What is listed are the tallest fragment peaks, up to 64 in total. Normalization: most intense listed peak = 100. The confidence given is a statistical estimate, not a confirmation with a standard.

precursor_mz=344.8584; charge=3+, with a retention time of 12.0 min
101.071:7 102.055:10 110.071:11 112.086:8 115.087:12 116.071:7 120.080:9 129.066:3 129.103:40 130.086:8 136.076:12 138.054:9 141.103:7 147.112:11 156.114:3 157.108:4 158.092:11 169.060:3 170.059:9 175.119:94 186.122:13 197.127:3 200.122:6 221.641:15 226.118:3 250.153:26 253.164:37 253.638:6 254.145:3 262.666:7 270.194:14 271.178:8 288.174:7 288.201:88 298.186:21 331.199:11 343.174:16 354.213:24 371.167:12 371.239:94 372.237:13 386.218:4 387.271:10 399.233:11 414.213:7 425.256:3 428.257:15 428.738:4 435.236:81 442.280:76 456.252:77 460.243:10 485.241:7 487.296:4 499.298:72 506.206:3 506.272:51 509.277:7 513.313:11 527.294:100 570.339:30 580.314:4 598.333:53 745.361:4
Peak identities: 175.119 is y1 +R, 288.201 is y2 +I, 435.236 is y3 +M(+15.99), 506.272 is y4 +A, 253.638 is y4++, 460.243 is y8++, 270.194 is b2 +IR, 399.233 is b3 +E, 200.122 is b3++, 456.252 is b4 +G, 527.294 is b5 +A, 598.333 is b6 +A, 745.361 is b7 +M(+15.99), 157.108 is y1-H2O, 158.092 is y1-NH3, 271.178 is y2-NH3, 221.641 is y4-CH4SO++, 513.313 is y5-CH4SO, 253.164 is b2-NH3, 509.277 is b5-H2O, 580.314 is b6-H2O, 371.239 is a3, 428.257 is a4, 499.298 is a5, 101.071 is internal GA-CO, 129.066 is internal GA, 102.055 is immonium E, 112.086 is immonium R-NH3
Plausible peptides: {"IREGAAM(+15.99)IR": "99%"}
Theoretical neutral mass: 1031.5546 Da; Explained intensity: 67%; Backbone bonds with an ion: 8 of 8; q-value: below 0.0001; Residues the ladder does not order: none

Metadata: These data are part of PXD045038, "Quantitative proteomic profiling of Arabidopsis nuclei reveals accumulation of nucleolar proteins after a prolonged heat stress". Biological source: Arabidopsis thaliana. The peptides come from proteins digested with trypsin. Instrument: Q Exactive Plus.